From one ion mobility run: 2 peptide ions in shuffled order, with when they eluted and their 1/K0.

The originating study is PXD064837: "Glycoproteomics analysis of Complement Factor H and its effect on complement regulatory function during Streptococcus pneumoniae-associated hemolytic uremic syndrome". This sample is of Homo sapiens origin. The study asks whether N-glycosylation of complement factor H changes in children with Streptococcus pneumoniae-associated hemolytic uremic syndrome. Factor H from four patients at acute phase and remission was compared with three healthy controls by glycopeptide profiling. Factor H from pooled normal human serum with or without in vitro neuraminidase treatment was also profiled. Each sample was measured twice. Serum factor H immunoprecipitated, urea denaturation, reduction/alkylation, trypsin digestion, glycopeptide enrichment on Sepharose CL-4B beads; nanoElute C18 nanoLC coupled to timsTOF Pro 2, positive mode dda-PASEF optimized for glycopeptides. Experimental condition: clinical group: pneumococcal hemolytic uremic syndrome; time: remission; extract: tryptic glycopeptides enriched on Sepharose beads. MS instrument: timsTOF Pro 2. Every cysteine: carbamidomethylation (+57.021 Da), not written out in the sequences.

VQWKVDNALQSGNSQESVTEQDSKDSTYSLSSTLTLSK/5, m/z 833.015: 14.2 min, 1/K0 0.993
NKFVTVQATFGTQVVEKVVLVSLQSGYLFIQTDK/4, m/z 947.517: 26.0 min, 1/K0 0.982